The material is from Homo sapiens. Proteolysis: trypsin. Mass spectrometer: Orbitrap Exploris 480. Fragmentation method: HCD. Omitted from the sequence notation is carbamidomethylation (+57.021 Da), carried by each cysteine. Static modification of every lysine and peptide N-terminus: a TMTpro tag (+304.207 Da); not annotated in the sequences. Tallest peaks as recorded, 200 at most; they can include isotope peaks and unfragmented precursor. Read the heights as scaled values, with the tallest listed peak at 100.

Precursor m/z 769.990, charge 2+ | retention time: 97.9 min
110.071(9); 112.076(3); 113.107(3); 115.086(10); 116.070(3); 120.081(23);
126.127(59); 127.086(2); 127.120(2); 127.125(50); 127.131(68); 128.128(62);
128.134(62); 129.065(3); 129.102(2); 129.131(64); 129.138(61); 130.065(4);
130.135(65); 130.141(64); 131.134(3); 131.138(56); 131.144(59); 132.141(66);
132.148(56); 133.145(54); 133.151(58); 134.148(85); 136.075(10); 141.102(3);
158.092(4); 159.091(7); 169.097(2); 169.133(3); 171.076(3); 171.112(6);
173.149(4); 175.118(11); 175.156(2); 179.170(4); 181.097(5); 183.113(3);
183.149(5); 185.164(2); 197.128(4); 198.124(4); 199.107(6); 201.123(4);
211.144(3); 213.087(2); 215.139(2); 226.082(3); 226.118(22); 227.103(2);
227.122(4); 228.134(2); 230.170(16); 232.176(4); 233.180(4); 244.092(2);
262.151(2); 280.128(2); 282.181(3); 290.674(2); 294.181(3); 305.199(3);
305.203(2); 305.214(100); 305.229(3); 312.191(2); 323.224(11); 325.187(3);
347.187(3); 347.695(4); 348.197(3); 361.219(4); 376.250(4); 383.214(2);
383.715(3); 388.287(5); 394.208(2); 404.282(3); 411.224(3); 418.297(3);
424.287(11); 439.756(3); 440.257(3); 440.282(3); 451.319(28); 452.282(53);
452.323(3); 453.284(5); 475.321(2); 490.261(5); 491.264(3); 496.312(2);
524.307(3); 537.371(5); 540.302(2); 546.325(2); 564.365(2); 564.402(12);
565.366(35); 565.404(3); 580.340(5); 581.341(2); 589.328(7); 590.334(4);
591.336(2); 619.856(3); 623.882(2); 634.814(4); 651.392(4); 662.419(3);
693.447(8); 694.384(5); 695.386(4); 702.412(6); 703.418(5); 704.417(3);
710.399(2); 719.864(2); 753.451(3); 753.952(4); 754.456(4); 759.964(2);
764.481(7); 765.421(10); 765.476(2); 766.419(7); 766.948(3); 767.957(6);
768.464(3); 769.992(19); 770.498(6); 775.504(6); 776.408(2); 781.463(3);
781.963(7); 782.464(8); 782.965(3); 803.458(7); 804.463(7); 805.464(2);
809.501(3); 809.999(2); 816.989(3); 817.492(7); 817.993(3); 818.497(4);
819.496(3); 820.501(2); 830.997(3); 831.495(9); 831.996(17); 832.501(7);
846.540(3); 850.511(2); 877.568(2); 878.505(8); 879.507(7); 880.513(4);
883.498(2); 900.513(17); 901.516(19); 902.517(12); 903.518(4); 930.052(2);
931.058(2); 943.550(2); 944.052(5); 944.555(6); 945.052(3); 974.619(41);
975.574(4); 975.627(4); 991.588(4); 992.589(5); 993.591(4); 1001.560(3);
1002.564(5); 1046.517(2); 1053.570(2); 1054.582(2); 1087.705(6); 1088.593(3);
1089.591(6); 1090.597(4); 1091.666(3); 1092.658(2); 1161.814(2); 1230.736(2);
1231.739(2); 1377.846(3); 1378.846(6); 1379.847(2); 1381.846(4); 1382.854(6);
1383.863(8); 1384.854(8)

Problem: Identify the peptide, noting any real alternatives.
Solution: {"FIPLAELK": "99%"}

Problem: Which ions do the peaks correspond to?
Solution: intact tag 305.214; reporter 134.148; reporter 127.131; reporter 132.141; reporter 130.135; reporter 129.131; reporter 130.141; reporter 128.128; reporter 128.134; reporter 129.138; reporter 126.127; reporter 131.144; reporter 133.151; reporter 132.148; reporter 131.138; reporter 133.145; b1 452.282; reporter 127.125; y6 974.619; b2 565.366; y1 451.319; imm. F 120.081; parent^2+ 769.992; y2 564.402; a1 424.287; y3 693.447; y4 764.481; b4 775.504; y7 1087.705; parent^2+ iso1 770.498; a2 537.371; b1 iso1 453.284; b6 975.574; y6 iso1 975.627; b3 662.419; reporter 131.134; b5 846.540; y2 iso1 565.404; internal-PLAEL 524.307; internal-PLA 282.181; y1 iso1 452.323; internal-PLAE 411.224; y5 877.568; reporter 127.120

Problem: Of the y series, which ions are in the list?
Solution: y1, y2, y3, y4, y5, y6 and y7.

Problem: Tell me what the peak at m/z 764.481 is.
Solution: That peak, m/z 764.481, is y4: the last 4 residues (AELK), charge 1+.